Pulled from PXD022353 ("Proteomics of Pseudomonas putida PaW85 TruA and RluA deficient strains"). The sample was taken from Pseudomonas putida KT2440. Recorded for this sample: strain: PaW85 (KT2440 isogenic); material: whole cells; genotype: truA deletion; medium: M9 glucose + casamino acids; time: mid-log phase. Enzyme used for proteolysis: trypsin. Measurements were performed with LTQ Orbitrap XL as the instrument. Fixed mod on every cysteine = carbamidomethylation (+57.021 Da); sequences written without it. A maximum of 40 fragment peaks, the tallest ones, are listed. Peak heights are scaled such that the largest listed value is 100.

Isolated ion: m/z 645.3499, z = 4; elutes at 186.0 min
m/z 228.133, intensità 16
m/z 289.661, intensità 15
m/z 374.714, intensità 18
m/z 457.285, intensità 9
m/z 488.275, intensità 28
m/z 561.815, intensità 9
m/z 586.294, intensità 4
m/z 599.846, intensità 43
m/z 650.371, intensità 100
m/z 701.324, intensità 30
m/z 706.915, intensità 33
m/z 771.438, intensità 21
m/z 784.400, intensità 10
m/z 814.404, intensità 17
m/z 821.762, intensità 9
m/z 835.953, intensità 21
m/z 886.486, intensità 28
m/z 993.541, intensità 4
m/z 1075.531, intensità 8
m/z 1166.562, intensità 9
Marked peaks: 457.285: y7²⁺ | 599.846: y10²⁺ +GID | 650.371: y11²⁺ +T | 706.915: y12²⁺ +I | 771.438: y13²⁺ +E | 835.953: y14²⁺ +E | 886.486: y15²⁺ +T | 993.541: y17²⁺ +TI | 228.133: b2 +VQ | 1166.562: b10
Candidate peptides:
1. VQVEHTITEEITGIDIVREQIR [90%]
Modifications: none
Formula: C111H188N32O38
Calculated monoisotopic mass: 2577.3762 Da
Share of listed intensity explained: 66%
Protein: Biotin carboxylase (pycA, Q88C36)
Precursor neutral mass: 2577.370 Da